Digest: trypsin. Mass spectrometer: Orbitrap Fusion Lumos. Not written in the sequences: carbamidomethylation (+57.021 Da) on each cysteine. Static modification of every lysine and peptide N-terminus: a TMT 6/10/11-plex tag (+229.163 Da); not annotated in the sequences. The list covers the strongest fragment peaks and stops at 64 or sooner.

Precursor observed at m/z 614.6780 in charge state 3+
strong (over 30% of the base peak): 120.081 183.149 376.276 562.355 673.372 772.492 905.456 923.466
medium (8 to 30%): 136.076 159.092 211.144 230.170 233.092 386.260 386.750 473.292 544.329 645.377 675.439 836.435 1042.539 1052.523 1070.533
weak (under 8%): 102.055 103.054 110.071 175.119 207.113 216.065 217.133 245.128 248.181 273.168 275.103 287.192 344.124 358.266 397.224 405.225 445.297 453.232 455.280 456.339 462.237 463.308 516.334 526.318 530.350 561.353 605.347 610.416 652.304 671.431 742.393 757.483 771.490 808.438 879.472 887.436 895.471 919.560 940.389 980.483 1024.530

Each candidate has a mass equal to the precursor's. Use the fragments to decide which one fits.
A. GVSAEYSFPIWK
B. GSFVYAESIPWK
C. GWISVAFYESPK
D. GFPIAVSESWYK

A. b and y ions with a match: 14 for A, 6 for B, 2 for C and 2 for D.

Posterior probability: 99%
Matched peaks: 562.355 y2, 772.492 y4, 673.372 b5, 905.456 b7-H2O, 120.081 F immonium, 376.276 y1, 923.466 b7, 183.149 int PI-CO, 836.435 b6, 136.076 Y immonium, 544.329 b4, 675.439 y3, 230.170 tag ion, 1070.533 b8, 1052.523 b8-H2O, 473.292 b3, 386.750 y4^2, 211.144 int PI, 1042.539 a8, 645.377 a5, 159.092 W immonium, 386.260 b2, 895.471 a7, 808.438 a6, 516.334 a4, 102.055 E immonium, 358.266 a2, 273.168 y2-NH3^2, 919.560 y5, 455.280 b3-H2O, 526.318 b4-H2O, 245.128 int FP, 397.224 int PIW, 445.297 a3, 217.133 int FP-CO, 287.192 b1